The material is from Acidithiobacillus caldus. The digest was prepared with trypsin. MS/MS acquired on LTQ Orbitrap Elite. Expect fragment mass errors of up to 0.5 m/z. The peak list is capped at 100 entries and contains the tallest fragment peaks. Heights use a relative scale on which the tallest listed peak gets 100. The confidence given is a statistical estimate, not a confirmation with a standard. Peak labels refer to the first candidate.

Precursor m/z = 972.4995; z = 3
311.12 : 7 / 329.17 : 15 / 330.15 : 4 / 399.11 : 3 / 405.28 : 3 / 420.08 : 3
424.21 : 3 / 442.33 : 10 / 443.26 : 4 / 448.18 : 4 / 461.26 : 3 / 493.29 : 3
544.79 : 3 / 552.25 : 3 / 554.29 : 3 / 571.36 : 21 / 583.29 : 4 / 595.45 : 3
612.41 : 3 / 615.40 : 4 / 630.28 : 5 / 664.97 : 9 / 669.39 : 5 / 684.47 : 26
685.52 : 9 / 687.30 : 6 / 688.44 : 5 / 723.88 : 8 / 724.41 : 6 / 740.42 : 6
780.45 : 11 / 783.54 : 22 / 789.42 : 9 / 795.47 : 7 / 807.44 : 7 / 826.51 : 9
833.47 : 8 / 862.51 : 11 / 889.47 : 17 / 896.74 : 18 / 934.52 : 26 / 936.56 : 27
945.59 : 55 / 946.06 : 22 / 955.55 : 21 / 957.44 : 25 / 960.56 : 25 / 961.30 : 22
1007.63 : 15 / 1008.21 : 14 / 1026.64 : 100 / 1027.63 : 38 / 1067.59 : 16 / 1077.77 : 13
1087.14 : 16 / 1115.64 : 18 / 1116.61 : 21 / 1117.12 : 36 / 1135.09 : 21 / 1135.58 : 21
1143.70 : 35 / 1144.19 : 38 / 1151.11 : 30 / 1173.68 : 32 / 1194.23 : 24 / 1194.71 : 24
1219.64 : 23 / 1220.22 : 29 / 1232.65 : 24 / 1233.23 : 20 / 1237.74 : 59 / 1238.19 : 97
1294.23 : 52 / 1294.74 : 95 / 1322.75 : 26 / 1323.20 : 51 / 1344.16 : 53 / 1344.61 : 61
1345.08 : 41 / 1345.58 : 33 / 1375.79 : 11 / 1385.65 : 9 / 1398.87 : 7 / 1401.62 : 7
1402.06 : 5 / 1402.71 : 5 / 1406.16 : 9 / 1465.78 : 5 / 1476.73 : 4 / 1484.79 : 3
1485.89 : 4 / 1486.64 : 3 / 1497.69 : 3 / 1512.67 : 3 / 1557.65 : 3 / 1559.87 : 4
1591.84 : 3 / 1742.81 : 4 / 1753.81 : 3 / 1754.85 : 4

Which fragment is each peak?
y5 571.36; y6 +L 684.47; y7 +V 783.54; y10 +GGE 1026.64; y16 1754.85; y19++ +SDG 1007.63; y23++ 1143.70; y24++ +T 1194.23; b6 630.28; b7 +G 687.30; b16++ 789.42; b19++ +AQL 945.59; b23++ 1116.61; b27++ 1322.75; y5-NH3 554.29; y21-H2O++ 1077.77; b6-H2O 612.41; b7-H2O 669.39; b15-H2O++ 723.88; b16-H2O++ 780.45; b19-H2O++ 936.56; y3 or b3 329.17; y4 or b4 442.33; y25++ or b25++ 1237.74; y26++ or b26++ 1294.23; y6 isotope 685.52; y10 isotope 1027.63

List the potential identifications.
EAQLSTGGGTSDGRFIAQLGGEVLELGPR - 99%